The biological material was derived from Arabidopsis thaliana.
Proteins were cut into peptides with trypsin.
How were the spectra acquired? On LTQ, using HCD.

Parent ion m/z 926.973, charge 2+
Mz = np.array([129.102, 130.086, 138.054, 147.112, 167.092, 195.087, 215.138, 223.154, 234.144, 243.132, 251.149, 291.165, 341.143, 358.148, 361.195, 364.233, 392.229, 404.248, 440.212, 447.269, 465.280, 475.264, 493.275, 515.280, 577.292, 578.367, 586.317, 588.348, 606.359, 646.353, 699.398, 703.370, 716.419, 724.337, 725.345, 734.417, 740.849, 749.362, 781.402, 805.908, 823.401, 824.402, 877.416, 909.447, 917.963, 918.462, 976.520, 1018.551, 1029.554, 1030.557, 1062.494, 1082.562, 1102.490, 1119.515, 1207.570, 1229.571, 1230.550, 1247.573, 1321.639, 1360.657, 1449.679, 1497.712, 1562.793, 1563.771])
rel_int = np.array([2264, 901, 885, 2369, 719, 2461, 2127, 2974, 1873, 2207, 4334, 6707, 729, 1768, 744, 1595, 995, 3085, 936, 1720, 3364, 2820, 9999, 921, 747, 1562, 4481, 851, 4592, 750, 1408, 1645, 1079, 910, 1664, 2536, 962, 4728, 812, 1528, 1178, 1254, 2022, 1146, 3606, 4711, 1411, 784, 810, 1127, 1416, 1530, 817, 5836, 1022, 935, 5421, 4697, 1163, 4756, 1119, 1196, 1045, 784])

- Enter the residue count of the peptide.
  Residues: 17.

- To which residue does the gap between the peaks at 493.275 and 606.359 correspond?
  The separation is 113.084, consistent with leucine or isoleucine (L/I) at residue mass 113.084.

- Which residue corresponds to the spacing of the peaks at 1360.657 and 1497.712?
  With a residue mass of 137.059, histidine (H) matches the gap of 137.055.

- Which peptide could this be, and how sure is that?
  EILHIQGGQC[Propionamide]GNQIGSK
Confidence: highly likely, 90%

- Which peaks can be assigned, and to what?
  147.112: y(1), 234.144: y(2), 291.165: y(3), 404.248: y(4), 646.353: y(6), 703.370: y(7), 877.416: y(8), 1062.494: y(10), 1119.515: y(11), 1247.573: y(12), 1360.657: y(13), 1497.712: y(14), 749.362: y(14)++, 805.908: y(15)++, 243.132: b(2), 493.275: b(4), 606.359: b(5), 734.417: b(6), 976.520: b(9), 1449.679: b(13), 725.345: b(13)++, 129.102: y(1)-H2O, 130.086: y(1)-NH3, 515.280: y(5)-NH3, 1102.490: y(11)-NH3, 1229.571: y(12)-H2O, 1230.550: y(12)-NH3, 740.849: y(14)-NH3++, 475.264: b(4)-H2O, 588.348: b(5)-H2O, 215.138: a(2), 465.280: a(4), 578.367: a(5), 917.963: precursor-H2O++, 223.154: internal LH-CO, 251.149: internal LH, 364.233: internal ILH, 918.462: precursor-H2O++ M+1